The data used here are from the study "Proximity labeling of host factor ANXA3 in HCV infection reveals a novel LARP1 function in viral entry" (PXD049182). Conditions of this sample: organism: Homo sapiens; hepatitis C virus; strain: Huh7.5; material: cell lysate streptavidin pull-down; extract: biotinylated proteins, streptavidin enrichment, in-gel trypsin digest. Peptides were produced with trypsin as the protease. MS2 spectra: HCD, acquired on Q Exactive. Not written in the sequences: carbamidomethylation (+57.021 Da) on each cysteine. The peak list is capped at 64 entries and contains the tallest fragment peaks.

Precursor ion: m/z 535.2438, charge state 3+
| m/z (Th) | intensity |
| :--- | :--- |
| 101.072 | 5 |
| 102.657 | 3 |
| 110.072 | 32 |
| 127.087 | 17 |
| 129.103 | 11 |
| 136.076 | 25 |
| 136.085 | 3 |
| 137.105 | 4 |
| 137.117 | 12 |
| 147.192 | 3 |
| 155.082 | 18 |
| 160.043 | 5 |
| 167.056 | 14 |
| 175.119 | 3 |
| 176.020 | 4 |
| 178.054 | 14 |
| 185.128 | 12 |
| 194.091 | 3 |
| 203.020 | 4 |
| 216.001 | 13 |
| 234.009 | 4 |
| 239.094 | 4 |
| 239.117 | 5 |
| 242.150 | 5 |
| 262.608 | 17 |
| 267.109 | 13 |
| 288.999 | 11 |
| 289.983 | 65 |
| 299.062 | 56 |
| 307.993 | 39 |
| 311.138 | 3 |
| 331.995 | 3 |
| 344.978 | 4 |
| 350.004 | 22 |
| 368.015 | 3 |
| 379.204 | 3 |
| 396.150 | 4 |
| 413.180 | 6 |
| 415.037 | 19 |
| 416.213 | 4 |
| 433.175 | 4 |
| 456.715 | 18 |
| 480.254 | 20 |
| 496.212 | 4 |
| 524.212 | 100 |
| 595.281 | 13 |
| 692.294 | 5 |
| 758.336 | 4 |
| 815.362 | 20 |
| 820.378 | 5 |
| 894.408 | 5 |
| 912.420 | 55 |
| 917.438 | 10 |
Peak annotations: y1 +R[Label:13C(6)15N(4)] at 185.128, y2 +G at 242.150, y3 +H at 379.204, y4 +T at 480.254, y5 +D at 595.281, y6 +Y at 758.336, y7 +G at 815.362, y8 +P at 912.420, y8++ at 456.715, b2 +HE at 267.109, b3 +E at 396.150, b4 +Q at 524.212, b4++ at 262.608, b5++ +P at 311.138, b6 +A at 692.294, y8-H2O at 894.408, b9-H2O++ at 496.212, a2 at 239.117, int(PG-CO) at 127.087, int(PG) at 155.082, imm Q at 101.072, imm H at 110.072, imm Y at 136.076
First choice: HEEQPAPGYDTHGR[Label:13C(6)15N(4)] (secure)
Modified residues: a heavy SILAC label on R14
Formula: C61[13C]6H96N18[15N]4O24
Calculated mass: 1602.7051 Da
Error: +2.8 ppm
Bonds covered: 12 of 13
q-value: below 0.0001
From protein: Tight junction protein 1 (TJP1, Q07157)
Protein positions: 1157-1170
Precursor neutral mass: 1602.710 Da